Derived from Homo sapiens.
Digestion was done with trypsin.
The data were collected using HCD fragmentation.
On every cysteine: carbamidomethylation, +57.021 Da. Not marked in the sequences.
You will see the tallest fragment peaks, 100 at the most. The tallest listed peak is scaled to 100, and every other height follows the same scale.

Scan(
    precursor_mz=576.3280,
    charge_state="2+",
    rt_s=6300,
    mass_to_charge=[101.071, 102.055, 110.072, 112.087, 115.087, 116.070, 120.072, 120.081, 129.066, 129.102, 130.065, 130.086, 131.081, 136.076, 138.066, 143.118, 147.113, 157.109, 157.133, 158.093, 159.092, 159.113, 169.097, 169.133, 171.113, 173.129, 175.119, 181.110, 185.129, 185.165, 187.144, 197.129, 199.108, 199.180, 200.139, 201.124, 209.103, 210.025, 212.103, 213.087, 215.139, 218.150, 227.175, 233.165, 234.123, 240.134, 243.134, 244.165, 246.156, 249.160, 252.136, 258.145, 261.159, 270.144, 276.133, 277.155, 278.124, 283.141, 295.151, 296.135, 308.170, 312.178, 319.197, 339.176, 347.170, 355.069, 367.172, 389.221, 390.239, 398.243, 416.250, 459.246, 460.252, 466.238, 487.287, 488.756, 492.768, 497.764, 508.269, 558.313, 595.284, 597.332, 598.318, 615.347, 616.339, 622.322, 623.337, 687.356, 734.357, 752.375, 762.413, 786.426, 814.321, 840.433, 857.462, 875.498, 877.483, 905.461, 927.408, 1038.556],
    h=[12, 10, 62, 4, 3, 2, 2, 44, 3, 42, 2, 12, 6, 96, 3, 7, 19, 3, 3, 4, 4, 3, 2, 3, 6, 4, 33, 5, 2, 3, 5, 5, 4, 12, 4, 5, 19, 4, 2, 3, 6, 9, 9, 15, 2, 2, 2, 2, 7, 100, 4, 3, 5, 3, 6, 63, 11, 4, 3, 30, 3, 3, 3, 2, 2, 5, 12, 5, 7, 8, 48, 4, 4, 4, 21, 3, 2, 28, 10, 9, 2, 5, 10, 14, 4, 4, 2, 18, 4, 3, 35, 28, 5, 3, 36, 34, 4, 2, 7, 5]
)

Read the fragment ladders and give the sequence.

The 2+ precursor at m/z 576.3280 corresponds to a neutral mass of 1150.641 Da.

y fragments, read from the C-terminus, starting with one water and one proton (19.018):
y1 147.113: +128.095 = K
y2 218.150: +71.037 = A
y3 319.197: +101.047 = T
y4 416.250: +97.053 = P
y5 487.287: +71.037 = A
y6 615.347: +128.060 = Q
y7 762.413: +147.066 = F
y8 875.498: +113.085 = L/I
y9 1038.556: +163.058 = Y
Gap from the last y ion to MH+: 113.09 = L/I

b series, reading in from the N-terminus, initial value a proton (1.007):
b2 277.155: +276.148 = a gap that fits L/I + Y (order open)
b3 390.239: +113.084 = L/I

The matching peptide is LYLFQAPTAK; 1150.639 Da is its calculated mass. The steps do not tell L from I, so the letters chosen there are not shown by the ladders.

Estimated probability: 0.99
Peak identities: immonium Q = 101.071, immonium F = 120.081, y1-H2O = 129.102, y1-NH3 = 130.086, immonium Y = 136.076, y1 = 147.113, int AP = 169.097, int PT-CO = 171.113, int PT = 199.108, y2-H2O = 200.139, y2-NH3 = 201.124, y2 = 218.150, int LF-CO = 233.165, a2 = 249.160, int APT-H2O = 252.136, int LF = 261.159, int APT = 270.144, int FQ = 276.133, b2 = 277.155, y3 = 319.197, int FQA = 347.170, int LFQ = 389.221, b3 = 390.239, y4-H2O = 398.243, y4 = 416.250, int LFQA = 460.252, y5 = 487.287, y6-H2O = 597.332, y6-NH3 = 598.318, y6 = 615.347, y7 = 762.413, y8 = 875.498, y9 = 1038.556